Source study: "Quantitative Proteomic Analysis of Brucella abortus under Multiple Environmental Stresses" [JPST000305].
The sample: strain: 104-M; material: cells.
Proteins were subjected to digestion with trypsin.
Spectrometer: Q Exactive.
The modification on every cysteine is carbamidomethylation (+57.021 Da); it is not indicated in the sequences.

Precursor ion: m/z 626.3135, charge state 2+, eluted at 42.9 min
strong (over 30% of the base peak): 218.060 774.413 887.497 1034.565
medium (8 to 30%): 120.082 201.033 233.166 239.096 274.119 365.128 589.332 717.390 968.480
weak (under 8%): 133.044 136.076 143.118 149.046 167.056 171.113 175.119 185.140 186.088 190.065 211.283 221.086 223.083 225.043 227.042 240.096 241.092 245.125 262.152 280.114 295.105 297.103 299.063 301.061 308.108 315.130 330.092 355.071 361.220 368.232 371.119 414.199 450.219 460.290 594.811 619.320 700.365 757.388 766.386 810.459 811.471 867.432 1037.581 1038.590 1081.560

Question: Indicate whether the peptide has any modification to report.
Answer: Modifications to report: none.

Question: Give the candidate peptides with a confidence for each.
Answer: GCFIGQEVVSR (very high)

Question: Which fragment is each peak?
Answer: 175.119 y1; 262.152 y2; 361.220 y3; 460.290 y4; 589.332 y5; 717.390 y6; 774.413 y7; 887.497 y8; 1034.565 y9; 218.060 b2; 365.128 b3; 245.125 y2-NH3; 700.365 y6-NH3; 757.388 y7-NH3; 190.065 a2; 143.118 internal-IG-CO; 171.113 internal-IG; 186.088 internal-GQ; 280.114 internal-CF-CO; 308.108 internal-CF; 315.130 internal-GQE; 414.199 internal-GQEV; 120.082 F immonium; 133.044 C(cam) immonium